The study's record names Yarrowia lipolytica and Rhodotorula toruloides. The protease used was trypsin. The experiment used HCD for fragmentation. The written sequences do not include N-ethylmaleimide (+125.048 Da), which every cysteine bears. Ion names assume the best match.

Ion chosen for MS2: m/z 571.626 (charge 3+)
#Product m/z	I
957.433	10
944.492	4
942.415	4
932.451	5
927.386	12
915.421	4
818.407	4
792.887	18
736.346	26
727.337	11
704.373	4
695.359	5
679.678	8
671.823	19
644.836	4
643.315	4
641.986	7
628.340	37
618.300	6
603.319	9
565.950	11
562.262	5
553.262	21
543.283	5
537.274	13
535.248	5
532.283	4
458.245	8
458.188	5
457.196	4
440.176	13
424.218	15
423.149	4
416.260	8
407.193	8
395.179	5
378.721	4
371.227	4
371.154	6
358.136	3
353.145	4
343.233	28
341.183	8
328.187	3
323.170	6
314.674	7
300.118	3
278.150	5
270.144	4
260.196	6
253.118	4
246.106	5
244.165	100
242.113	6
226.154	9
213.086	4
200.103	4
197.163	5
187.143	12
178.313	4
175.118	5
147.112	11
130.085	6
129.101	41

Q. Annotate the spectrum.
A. 628.340 (y6); 343.233 (a3); 736.346 (y14²⁺); 671.823 (y13²⁺); 792.887 (y15²⁺); 537.274 (y10²⁺); 727.337 (y14-H2O²⁺); 565.950 (precursor-NH3³⁺); 957.433 (b9); 416.260 (y4); 341.183 (int KPD); 314.674 (y6²⁺); 175.118 (y1); 643.315 (y12²⁺); 944.492 (y9); 371.227 (b3); 378.721 (y7²⁺)

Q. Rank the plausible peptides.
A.
1. KIEGPDEGMKPDAVAR, probability 0.99

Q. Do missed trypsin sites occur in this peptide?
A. Missed cleavages: 1; C-terminal to K1.

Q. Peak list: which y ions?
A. y1, y4, y6, y7, y9, y10, y12, y13, y14 and y15.

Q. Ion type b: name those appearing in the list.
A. b3 and b9.

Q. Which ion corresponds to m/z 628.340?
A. That peak, m/z 628.340, is y6: the last 6 residues (PDAVAR), charge 1+.